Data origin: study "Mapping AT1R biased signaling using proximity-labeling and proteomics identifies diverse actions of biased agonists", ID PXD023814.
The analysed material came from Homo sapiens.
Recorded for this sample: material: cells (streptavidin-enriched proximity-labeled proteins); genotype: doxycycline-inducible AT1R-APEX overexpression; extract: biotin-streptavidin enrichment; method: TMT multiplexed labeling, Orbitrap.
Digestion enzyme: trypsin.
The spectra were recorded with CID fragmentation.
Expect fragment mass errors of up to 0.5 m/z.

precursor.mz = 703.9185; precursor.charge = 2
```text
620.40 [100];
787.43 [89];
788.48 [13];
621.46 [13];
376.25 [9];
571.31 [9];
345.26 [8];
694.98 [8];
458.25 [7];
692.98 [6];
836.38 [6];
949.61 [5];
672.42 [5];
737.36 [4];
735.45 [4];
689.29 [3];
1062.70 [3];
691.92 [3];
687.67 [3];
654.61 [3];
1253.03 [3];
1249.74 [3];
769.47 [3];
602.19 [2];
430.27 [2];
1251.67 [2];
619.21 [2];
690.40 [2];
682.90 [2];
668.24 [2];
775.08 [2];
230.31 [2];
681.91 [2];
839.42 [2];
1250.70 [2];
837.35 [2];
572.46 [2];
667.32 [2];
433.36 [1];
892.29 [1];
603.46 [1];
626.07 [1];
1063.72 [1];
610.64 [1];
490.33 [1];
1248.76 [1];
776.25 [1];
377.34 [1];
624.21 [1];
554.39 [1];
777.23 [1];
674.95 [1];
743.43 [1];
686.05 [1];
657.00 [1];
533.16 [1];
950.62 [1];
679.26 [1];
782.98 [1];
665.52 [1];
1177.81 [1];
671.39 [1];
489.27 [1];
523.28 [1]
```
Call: [+229.1629]-DIITDPFK[+229.1629]
P(correct): 99%
Other contenders: none
Mods: a TMT 6/10/11-plex tag on the N-terminus and a TMT 6/10/11-plex tag on K8
Monoisotopic mass: 1405.8223 Da
Mass error: +0.1 ppm
Matched intensity: 78%
Bonds covered: 6 of 7
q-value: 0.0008
Organism: Homo sapiens
Neutral mass: 1405.822 Da
Peak identities: 376.25 [y1]; 620.40 [y3]; 735.45 [y4]; 836.38 [y5]; 949.61 [y6]; 1062.70 [y7]; 345.26 [b1]; 458.25 [b2]; 571.31 [b3]; 672.42 [b4]; 787.43 [b5]; 769.47 [b5-H2O]; 430.27 [a2]; 694.98 [precursor-H2O²⁺]; 377.34 [y1 isotope]; 572.46 [b3 isotope]; 621.46 [y3 isotope]; 788.48 [b5 isotope]; 837.35 [y5 isotope]; 950.62 [y6 isotope]; 1063.72 [y7 isotope]